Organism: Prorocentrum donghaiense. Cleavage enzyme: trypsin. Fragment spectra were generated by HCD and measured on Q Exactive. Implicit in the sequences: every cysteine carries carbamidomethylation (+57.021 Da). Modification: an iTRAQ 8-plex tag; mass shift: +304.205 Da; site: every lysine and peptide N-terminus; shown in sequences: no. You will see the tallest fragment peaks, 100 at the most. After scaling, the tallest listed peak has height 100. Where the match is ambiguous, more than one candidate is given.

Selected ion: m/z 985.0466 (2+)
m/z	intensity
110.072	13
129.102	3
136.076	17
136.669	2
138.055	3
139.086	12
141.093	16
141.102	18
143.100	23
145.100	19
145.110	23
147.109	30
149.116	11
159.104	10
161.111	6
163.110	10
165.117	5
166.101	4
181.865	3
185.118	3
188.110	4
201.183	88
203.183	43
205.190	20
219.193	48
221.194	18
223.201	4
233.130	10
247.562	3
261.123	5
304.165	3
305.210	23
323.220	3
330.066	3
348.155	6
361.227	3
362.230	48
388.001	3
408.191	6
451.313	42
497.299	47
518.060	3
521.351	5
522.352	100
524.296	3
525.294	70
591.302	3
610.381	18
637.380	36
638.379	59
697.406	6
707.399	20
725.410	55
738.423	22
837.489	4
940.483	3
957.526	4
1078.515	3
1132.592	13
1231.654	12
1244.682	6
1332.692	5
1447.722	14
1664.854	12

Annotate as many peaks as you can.
  451.31 y1 +K
  522.35 y2 +A
  637.38 y3 +N(+0.98)
  738.42 y4 +T
  837.49 y5 +V
  1244.68 y8 +PYF
  362.23 b1 +G
  525.29 b2 +Y
  638.38 b3 +I
  725.41 b4 +S
  1132.59 b7 +PYF
  1231.65 b8 +V
  1332.69 b9 +T
  1447.72 b10 +N(+0.98)
  707.40 b4-H2O
  497.30 a2
  610.38 a3
  261.12 int(PY)
  348.16 int(SPY)
  408.19 int(PYF)
  136.08 Imm-Y
  305.21 whole tag

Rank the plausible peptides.
GYISPYFVTN(+0.98)AK (prob. 99%)